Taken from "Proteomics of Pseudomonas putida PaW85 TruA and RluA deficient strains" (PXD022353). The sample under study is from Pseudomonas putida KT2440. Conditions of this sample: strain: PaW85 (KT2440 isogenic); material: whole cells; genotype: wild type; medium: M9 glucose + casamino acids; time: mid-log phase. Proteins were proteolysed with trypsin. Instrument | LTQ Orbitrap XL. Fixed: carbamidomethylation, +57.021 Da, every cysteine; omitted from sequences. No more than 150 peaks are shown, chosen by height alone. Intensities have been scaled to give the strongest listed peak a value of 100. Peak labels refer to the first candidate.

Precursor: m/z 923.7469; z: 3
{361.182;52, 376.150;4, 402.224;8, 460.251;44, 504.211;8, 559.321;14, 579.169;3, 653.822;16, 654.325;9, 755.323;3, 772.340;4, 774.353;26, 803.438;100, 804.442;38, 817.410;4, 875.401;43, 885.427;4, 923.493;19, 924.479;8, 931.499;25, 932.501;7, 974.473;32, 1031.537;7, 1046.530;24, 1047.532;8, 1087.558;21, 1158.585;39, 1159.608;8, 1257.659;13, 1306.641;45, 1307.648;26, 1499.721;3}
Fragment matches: 361.182 (y3); 460.251 (y4); 559.321 (y5); 803.438 (y7); 402.224 (y7^2); 931.499 (y8); 1046.530 (y9); 1306.641 (y11); 653.822 (y11^2); 772.340 (b8); 885.427 (b9); 755.323 (b8-NH3); 376.150 (DPY internal); 504.211 (PYDQ internal); 654.325 (y11^2 isotope); 804.442 (y7 isotope); 932.501 (y8 isotope); 1047.532 (y9 isotope); 1307.648 (y11 isotope)
Suggested sequence: TDANAADLLTSDCDPYDQPFVVGER (probable)
Modified residues: only the fixed ones
Calculated mass: 2768.2236 Da
Mass error: -1.7 ppm
Intensity explained: 66%
Cleavages seen: 9 of 24
From protein: Isocitrate lyase (aceA, Q88FI0)
Organism: Pseudomonas putida
Precursor neutral mass: 2768.219 Da
Further peaks fit a co-eluting peptide: MIAGSMVALVTPMDAQGR/2 at m/z 924.46, with 774.353 (y7); 875.401 (y8); 974.473 (y9); 1087.558 (y10); 1158.585 (y11); 1257.659 (y12)